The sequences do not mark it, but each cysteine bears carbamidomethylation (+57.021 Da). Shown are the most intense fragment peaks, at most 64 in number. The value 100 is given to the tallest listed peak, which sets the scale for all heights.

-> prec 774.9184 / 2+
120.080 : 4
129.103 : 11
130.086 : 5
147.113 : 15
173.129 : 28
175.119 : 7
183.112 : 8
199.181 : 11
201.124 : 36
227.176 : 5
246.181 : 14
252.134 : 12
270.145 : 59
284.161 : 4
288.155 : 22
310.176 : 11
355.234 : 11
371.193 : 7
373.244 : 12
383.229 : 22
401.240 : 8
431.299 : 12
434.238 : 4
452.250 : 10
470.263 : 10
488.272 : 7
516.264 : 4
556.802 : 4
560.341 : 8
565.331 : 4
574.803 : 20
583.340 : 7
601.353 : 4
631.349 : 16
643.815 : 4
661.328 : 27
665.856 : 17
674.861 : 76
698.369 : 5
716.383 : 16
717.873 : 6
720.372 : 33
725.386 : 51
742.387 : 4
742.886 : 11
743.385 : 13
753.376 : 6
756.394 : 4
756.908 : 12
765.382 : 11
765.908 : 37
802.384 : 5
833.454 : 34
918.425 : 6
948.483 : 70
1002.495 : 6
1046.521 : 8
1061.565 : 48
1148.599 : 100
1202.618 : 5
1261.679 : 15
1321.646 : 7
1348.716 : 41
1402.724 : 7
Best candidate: VTSLSLDICEGKVK [confident]
Chemical formula: C66H117N17O23S | Theoretical neutral mass: 1547.8229 Da | Bond coverage: 12 of 13 | Observed mass: 1547.822 Da
Peak labels: y1-18 at 129.103 | y1-17 at 130.086 | y1 at 147.113 | a2 at 173.129 | b2-18 at 183.112 | b2 at 201.124 | y2 at 246.181 | b3-18 at 270.145 | b3 at 288.155 | a4 at 373.244 | b4-18 at 383.229 | b4 at 401.240 | y4 at 431.299 | b5-18 at 470.263 | b5 at 488.272 | y5 at 560.341 | y10(2+) at 574.803 | b6-18 at 583.340 | b6 at 601.353 | y11(2+) at 631.349 | b12-17(2+) at 643.815 | y12-18(2+) at 665.856 | y12(2+) at 674.861 | b7-18 at 698.369 | b7 at 716.383 | y6 at 720.372 | y13(2+) at 725.386 | precursor-18(2+) at 765.908 | y7 at 833.454 | y8 at 948.483 | y9 at 1061.565 | y10 at 1148.599 | y11 at 1261.679 | y12 at 1348.716 | b13 at 1402.724

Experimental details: The sample: run type: standard. For these spectra the fragmentation method was HCD. The peptides are synthetic standards.